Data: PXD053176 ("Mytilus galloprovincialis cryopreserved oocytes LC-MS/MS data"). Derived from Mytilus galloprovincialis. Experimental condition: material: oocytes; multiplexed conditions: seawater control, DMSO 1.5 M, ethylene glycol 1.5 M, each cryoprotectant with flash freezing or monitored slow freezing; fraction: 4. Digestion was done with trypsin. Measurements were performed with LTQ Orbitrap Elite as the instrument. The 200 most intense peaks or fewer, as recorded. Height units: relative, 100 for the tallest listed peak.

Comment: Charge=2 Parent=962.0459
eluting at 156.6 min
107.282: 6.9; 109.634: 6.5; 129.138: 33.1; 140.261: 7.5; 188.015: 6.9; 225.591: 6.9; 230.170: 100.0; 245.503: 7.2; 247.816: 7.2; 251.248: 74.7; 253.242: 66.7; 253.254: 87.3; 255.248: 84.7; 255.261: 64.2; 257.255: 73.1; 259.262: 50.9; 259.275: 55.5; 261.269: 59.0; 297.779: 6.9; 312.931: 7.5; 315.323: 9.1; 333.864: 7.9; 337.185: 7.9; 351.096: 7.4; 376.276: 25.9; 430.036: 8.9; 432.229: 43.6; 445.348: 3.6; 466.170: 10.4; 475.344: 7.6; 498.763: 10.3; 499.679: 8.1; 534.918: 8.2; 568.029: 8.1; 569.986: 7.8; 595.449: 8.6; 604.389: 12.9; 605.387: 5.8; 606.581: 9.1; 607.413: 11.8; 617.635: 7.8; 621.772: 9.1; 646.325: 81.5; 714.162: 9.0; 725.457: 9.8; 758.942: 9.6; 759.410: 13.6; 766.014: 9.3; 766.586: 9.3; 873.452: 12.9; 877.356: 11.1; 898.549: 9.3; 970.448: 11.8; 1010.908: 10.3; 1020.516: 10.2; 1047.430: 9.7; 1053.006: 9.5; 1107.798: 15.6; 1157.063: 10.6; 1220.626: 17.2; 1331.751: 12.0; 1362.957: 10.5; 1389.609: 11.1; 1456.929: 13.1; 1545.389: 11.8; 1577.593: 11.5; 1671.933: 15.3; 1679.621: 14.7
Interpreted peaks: 376.276: y1 | 475.344: y2 | 604.389: y3 | 432.229: b2 | 646.325: b4 | 759.410: b5 | 873.452: b6 | 1020.516: b7 | 1220.626: b9 | 230.170: intact tag | 129.138: reporter ion | 605.387: y3 isotope
Rank 1: (+229.16)-SDVDINFSLVEVK(+229.16)
Confidence in the match: almost certain
Formula: C81[13C]8H145N17[15N]2O27 | Error: +0.3 ppm | Explained intensity: 26% | From protein: Uncharacterized protein (MGAL_10B093466, A0A8B6BXC1) | Taxon: Mytilus galloprovincialis | Observed mass: 1922.077 Da | Order not fixed by the main ion series: S1-D2, V3-D4, S8-L9